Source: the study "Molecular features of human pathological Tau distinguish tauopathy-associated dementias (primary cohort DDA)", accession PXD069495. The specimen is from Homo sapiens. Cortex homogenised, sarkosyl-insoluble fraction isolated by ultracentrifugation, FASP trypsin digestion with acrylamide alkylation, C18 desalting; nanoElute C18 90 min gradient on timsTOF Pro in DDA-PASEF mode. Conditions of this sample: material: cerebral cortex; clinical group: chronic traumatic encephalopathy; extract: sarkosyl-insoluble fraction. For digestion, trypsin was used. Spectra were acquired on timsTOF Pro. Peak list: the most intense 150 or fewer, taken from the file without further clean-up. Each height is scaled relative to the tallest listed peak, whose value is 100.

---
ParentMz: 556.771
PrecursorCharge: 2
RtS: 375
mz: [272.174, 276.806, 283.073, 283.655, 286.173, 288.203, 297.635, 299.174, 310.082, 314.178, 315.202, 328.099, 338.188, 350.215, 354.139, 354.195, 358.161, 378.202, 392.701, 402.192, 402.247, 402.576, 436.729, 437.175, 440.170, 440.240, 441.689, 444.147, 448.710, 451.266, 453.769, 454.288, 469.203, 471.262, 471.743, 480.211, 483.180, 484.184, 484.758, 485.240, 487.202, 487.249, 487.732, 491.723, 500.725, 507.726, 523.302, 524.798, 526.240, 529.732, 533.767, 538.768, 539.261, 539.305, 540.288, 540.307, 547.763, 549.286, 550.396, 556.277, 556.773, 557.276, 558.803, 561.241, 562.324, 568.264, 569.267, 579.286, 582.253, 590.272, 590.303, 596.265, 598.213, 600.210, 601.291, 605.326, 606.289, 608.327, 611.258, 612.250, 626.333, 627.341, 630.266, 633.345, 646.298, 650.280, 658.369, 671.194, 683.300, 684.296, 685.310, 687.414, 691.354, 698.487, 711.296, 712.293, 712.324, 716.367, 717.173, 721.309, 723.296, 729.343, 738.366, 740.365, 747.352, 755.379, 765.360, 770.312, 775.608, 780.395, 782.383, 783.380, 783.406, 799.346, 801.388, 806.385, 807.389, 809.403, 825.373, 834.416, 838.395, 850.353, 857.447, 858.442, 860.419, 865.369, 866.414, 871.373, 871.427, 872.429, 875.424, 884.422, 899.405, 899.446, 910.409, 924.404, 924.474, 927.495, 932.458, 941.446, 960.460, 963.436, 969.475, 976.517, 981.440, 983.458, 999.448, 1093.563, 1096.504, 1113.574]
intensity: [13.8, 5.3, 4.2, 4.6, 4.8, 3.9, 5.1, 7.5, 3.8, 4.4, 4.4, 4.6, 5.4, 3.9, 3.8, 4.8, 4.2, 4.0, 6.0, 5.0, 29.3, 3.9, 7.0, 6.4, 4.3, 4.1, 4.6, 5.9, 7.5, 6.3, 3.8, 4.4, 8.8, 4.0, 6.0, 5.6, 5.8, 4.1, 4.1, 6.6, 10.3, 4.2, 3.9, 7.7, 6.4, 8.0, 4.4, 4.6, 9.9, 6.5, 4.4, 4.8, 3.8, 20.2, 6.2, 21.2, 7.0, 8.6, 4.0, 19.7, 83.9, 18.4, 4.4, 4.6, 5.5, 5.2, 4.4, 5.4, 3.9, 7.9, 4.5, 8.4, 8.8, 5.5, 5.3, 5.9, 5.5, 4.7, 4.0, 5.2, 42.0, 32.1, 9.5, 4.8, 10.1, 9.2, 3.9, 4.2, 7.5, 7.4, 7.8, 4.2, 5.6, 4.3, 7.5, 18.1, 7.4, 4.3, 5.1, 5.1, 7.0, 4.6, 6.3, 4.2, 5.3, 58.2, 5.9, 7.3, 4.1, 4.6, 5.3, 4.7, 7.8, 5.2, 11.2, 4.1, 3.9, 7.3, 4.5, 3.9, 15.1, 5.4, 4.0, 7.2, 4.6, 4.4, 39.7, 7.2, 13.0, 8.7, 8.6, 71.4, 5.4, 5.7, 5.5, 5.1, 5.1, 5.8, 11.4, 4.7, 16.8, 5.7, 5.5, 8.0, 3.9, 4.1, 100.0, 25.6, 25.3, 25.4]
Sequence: LDEESHINR
ID confidence: 99%
Molecular formula: C45H73N15O18; Bond coverage: 6 of 8; Protein: Voltage-dependent R-type calcium channel subunit alpha-1E (CACNA1E, Q15878); Protein's organism: Homo sapiens; Order not fixed by the main ion series: I7-R9
Ion assignments:
354.139 → int. ESH
358.161 → b3
402.247 → y3
483.180 → int. EESH
487.202 → b4
539.305 → y4
547.763 → parent-18^2+
556.773 → parent^2+
557.276 → parent^2+ isotope
608.327 → y5-18
626.333 → y5
627.341 → y5 isotope
683.300 → a6
711.296 → b6
755.379 → y6
866.414 → y7-18
884.422 → y7
981.440 → y8-18
999.448 → y8